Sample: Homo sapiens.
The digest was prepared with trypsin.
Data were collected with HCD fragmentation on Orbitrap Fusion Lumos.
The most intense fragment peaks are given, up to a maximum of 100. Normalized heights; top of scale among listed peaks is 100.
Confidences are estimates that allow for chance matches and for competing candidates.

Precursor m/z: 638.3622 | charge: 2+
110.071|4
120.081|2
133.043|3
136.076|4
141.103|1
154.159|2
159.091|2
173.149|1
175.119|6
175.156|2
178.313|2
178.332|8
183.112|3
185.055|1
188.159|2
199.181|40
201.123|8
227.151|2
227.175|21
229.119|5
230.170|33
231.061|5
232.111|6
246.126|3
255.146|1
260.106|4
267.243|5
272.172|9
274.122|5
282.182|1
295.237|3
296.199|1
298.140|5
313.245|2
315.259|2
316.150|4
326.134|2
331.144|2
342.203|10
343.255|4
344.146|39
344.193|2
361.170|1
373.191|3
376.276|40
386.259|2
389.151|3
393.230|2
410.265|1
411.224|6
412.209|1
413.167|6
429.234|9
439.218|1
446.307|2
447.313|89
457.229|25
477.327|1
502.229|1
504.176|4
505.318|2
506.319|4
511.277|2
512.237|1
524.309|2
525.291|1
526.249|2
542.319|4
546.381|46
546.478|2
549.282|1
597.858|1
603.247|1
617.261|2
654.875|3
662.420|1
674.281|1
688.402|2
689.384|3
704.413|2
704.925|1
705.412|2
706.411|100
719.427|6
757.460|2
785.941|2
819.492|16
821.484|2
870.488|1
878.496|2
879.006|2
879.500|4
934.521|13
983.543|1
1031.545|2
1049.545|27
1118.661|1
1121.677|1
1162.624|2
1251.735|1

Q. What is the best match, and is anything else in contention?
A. {"ILDDIC[Carbamidomethyl]VAK[TMT6plex]": "99%"}

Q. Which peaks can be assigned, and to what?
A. 133.04 [C(cam) immonium], 199.18 [a2], 201.12 [int LD-CO], 227.18 [b2], 229.12 [int LD], 230.17 [whole tag], 231.06 [int DD], 232.11 [int C[Carbamidomethyl]V-CO], 246.13 [int IC[Carbamidomethyl]-CO], 260.11 [int C[Carbamidomethyl]V], 274.12 [int IC[Carbamidomethyl]], 331.14 [int C[Carbamidomethyl]VA], 342.20 [b3], 344.15 [int LDD], 373.19 [int IC[Carbamidomethyl]V], 376.28 [y1], 389.15 [int DIC[Carbamidomethyl]], 429.23 [a4], 439.22 [b4-H2O], 447.31 [y2], 457.23 [b4], 504.18 [int DDIC[Carbamidomethyl]], 546.38 [y3], 688.40 [y4-H2O], 689.38 [y4-NH3], 706.41 [y4], 819.49 [y5], 934.52 [y6], 1031.55 [y7-H2O], 1049.55 [y7], 1162.62 [y8]

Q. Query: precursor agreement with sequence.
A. Referenced to the computed m/z of 638.3626, the error is -0.7 ppm.

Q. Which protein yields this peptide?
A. Lysine--tRNA ligase (KARS1, Q15046), residues 422 to 430.

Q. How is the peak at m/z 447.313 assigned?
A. Ion: y2. m/z: 447.313. Corresponds to the last 2 residues (AK), charge 1+.